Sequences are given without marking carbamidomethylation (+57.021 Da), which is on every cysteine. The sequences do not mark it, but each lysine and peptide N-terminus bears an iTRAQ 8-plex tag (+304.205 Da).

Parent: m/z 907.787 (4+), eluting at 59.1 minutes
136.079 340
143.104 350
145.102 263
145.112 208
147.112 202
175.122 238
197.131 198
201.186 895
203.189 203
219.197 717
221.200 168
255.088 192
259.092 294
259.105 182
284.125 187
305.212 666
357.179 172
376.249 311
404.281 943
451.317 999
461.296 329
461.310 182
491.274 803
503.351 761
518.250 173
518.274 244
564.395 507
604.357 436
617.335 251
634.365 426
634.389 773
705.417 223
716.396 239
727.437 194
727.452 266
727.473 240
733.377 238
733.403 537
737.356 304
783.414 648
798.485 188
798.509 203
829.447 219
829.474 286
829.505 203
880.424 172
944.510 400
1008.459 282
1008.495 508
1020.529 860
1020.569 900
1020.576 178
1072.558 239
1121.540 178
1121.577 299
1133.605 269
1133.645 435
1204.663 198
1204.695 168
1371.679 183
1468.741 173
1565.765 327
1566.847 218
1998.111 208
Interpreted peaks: 518.274 (y5) | 617.335 (y6) | 716.396 (y7) | 829.474 (y8) | 944.510 (y9) | 1072.558 (y11) | 1468.741 (y15) | 783.414 (y16(2+)) | 1998.111 (y17) | 404.281 (b1) | 503.351 (b2) | 634.389 (b3) | 705.417 (b4) | 1020.569 (b7) | 1133.645 (b8) | 1204.695 (b9) | 357.179 (y3-NH3) | 284.125 (int PGE) | 305.212 (intact tag)
Leading candidate: VVMASDLLALTVLKPPGELGADIVVGSAQR
Chance of being right: 99%
Matched intensity: 35%; Cleavages seen: 16 of 29; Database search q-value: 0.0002; Source protein: Glycine cleavage system P protein (Ahy_B06g085827, A0A444YVR3); Protein positions: 313-342; Protein's organism: Arachis hypogaea; Neutral mass: 3627.119 Da; Stretches of unproven order: S5-L7, L10-L13, P16-L19, G20-A21, G26-R30

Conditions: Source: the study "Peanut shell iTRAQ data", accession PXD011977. Organism: Arachis hypogaea. Sample details: run type: fraction series; material: shell; extract: high-pH reversed-phase peptide fraction; itraq channels: mixed treatment conditions. The sample was digested using trypsin. Instrument for these spectra: TripleTOF 5600.